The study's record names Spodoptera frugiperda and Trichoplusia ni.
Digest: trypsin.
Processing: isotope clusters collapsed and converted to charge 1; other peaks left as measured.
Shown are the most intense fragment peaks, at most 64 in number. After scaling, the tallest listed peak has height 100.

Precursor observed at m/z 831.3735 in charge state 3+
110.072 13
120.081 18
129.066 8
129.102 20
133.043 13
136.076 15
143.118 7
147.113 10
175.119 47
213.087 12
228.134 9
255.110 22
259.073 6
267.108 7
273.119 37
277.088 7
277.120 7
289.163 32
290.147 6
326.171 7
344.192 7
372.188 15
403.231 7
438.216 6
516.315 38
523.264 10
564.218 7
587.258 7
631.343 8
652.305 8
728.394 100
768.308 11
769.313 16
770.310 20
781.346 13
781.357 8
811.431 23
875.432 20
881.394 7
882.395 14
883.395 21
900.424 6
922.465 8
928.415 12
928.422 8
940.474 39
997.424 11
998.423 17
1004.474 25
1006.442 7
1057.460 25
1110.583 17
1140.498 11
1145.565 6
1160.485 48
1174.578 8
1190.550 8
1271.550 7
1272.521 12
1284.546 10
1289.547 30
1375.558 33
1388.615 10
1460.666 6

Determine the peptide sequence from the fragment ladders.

Neutral mass 2491.099 Da (precursor m/z 831.3735, 3+).

y ladder from the C-terminus, baseline water + proton = 19.018:
y1 175.119: +156.101 = R
y2 290.147: +115.028 = D
y3 403.231: +113.084 = L/I
y4 516.315: +113.084 = L/I
y5 631.343: +115.028 = D
y6 728.394: +97.051 = P
y7 875.432: +147.038 = M(+15.99)
y8 1004.474: +129.042 = E
y10 1174.578: +170.104 = possibly A + V, or G + L/I
Going from the last y ion to the whole peptide (MH+): 1317.53 = an unassigned stretch

b-ion ladder, read starting at the N-terminus, from a single proton (1.007):
b? 523.264: +522.257 = an unassigned stretch
b? 652.305: +129.041 = E
b? 781.346: +129.041 = E
b? 928.415: +147.069 = F
b? 1057.460: +129.045 = E
b? 1375.558: +318.098 = an unassigned stretch

Between the cleavages of b 1057.460 and y 1174.578, by the precursor mass: 261.08 = possibly C(+57.02) + T, or M(+15.99) + N
Between the cleavages of b 1375.558 and y 1174.578, by the precursor mass: 57.02 = G
Between the cleavages of b 1375.558 and y 1004.474, by the precursor mass: 113.08 = L/I

From these steps alone: <gap 522.257>EEFE<gap 261.08>GLEM[+15.9949]PDLLDR. Leu and Ile weigh the same, so both are written L.

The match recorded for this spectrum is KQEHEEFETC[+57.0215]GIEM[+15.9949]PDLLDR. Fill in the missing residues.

522.257 = KQEH (calculated 522.255)
261.08 = TC[+57.0215] (calculated 261.078)
Its calculated mass is 2491.100 Da, and the precursor gives 2491.099.

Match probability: 99%
Annotated peaks: y1 = 175.119; y2 = 290.147; y3 = 403.231; y4 = 516.315; y5 = 631.343; y6 = 728.394; y7 = 875.432; y7²⁺ = 438.216; y8 = 1004.474; y10 = 1174.578; b4 = 523.264; b5 = 652.305; b6 = 781.346; b7 = 928.415; b8 = 1057.460; b11 = 1375.558; y2-NH3 = 273.119; y7-CH4SO = 811.431; y8-CH4SO = 940.474; y10-CH4SO = 1110.583; b2-H2O²⁺ = 120.081; b9-H2O = 1140.498; a7 = 900.424; int(PD) = 213.087; int(EM[+15.9949]-H2O) = 259.073; int(EH) = 267.108; int(EM[+15.9949]) = 277.088; int(EF) = 277.120; int(PDL) = 326.171; imm(H) = 110.072; imm(C(cam)) = 133.043